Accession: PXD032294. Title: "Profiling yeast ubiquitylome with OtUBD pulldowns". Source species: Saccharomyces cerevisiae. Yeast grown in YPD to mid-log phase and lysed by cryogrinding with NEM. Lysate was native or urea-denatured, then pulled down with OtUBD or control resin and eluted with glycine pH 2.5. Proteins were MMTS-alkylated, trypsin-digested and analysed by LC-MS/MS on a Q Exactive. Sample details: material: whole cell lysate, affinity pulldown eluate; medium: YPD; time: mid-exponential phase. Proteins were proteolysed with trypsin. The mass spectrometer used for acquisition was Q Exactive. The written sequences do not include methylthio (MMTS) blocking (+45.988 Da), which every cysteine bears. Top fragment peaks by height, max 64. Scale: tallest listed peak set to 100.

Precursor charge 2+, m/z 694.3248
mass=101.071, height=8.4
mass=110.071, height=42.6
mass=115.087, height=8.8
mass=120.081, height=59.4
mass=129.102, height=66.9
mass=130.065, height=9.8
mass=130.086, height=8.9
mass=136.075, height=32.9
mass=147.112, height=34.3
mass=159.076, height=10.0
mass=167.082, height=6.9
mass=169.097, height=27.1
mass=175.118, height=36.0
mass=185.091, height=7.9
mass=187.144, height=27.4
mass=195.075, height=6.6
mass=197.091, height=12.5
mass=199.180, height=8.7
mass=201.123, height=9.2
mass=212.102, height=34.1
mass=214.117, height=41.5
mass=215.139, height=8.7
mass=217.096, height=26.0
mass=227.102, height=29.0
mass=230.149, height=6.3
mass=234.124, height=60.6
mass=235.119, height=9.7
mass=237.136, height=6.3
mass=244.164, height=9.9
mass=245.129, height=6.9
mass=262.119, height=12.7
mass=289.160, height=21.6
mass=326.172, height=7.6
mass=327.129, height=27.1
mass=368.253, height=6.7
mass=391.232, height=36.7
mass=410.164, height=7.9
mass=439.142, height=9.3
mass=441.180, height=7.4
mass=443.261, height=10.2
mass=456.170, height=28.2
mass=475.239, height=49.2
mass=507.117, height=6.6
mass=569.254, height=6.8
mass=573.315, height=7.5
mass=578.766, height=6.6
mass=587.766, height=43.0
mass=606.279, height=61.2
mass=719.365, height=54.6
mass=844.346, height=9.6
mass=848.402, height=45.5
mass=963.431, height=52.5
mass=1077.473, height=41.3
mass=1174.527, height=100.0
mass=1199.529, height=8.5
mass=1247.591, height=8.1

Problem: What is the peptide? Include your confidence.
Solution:
1. VNPNDELMWNR	99%

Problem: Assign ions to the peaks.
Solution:
mz,ion
175.12,y1
197.09,b2-NH3
212.10,internal NP
214.12,b2
245.13,internal LM
289.16,y2
327.13,internal PND
456.17,internal PNDE
475.24,y3
569.25,internal PNDEL
578.77,y9-H2O^2
587.77,y9^2
606.28,y4
719.37,y5
848.40,y6
963.43,y7
1077.47,y8
1174.53,y9